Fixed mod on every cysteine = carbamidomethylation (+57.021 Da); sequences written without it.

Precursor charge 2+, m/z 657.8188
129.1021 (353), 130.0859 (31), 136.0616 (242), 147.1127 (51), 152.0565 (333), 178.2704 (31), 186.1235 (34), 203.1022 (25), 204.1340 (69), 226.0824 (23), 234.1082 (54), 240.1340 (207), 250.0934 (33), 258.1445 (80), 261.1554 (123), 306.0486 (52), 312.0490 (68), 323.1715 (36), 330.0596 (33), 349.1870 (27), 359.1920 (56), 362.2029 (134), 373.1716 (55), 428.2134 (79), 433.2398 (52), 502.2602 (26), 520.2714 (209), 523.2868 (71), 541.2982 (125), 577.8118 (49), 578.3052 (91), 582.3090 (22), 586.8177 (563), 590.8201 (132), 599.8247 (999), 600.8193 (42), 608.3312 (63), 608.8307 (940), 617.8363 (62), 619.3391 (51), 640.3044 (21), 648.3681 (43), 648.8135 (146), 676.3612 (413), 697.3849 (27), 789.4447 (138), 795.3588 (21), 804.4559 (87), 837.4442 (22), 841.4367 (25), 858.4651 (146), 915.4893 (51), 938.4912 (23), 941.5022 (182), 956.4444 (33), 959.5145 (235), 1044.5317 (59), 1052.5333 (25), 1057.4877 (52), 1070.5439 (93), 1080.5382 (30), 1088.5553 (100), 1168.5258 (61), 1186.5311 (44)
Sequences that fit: {"KETS[Phospho]IGVSATGGK": "confident"}
PTMs: phosphorylation on S4 | Chemical formula: C51H92N15O23P | Calculated monoisotopic mass: 1313.6228 Da | Precursor error: +0.2 ppm | Matched intensity: 53%
Assignments: 147.1127: y1 +K, 204.1340: y2 +G, 261.1554: y3 +G, 362.2029: y4 +T, 433.2398: y5 +A, 520.2714: y6 +S, 619.3391: y7 +V, 676.3612: y8 +G, 789.4447: y9 +I, 956.4444: y10 +S[Phospho], 1057.4877: y11 +T, 1186.5311: y12 +E, 258.1445: b2 +KE, 359.1920: b3 +T, 795.3588: b7, 1168.5258: b12, 129.1021: y1-H2O, 130.0859: y1-NH3, 186.1235: y2-H2O, 502.2602: y6-H2O, 858.4651: y10-H3PO4, 959.5145: y11-H3PO4, 1088.5553: y12-H3PO4, 240.1340: b2-H2O, 428.2134: b4-H3PO4, 541.2982: b5-H3PO4, 697.3849: b7-H3PO4, 1070.5439: b12-H3PO4, 608.8307: precursor-H3PO4 2+, 648.8135: precursor-H2O 2+

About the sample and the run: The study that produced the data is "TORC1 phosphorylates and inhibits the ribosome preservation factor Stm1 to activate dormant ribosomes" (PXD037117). Species in the dataset: Saccharomyces cerevisiae and Homo sapiens. Measured on Orbitrap Fusion Lumos.